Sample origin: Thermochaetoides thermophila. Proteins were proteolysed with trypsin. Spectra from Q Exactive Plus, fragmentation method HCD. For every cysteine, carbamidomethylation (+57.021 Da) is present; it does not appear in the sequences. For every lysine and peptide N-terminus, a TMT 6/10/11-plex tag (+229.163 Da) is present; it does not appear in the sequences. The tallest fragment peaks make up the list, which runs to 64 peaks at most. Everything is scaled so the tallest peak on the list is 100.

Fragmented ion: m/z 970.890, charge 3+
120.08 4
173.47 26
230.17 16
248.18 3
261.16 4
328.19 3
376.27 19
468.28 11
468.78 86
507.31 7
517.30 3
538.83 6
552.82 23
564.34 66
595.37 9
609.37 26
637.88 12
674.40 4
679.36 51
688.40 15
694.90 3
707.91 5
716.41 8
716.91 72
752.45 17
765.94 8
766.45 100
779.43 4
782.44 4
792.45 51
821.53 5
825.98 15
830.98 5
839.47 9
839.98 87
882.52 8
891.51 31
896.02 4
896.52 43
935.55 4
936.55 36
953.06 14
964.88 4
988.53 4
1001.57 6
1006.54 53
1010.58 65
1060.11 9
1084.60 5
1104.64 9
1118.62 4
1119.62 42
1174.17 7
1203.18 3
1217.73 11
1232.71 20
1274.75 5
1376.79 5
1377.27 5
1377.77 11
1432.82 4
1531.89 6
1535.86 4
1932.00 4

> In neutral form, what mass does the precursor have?
The calculation (m/z − 1.00728) × 3 returns 2909.648 Da.

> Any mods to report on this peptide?
Yes. Modification(s): deamidation on N18.

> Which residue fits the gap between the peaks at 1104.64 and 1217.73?
It works out to 113.09, which fits leucine or isoleucine (L/I) (residue mass 113.08).

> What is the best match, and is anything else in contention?
SFKDPAIGTGVFLLDVLN(deam)GMK [near certain]

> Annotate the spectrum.
F immonium: 120.08
cleaved tag: 230.17
internal FL: 261.16
internal LDV: 328.19
y1: 376.27
b4++: 468.78
y2: 507.31
b5++: 517.30
b6++: 552.82
y3: 564.34
b7++: 609.37
b8++: 637.88
y4: 679.36
b9++: 688.40
b10-H2O++: 707.91
b10++: 716.91
b11++: 766.45
y5: 792.45
b3: 821.53
b12-H2O++: 830.98
b12++: 839.98
y6: 891.51
b13++: 896.52
b4: 936.55
b14++: 953.06
precursor-H2O+++: 964.88
y7-H2O: 988.53
b15-H2O++: 1001.57
y7: 1006.54
b15++: 1010.58
b16++: 1060.11
b6: 1104.64
y8: 1119.62
b18++: 1174.17
b7: 1217.73
y9: 1232.71
b8: 1274.75
b10: 1432.82
b11: 1531.89
y12: 1535.86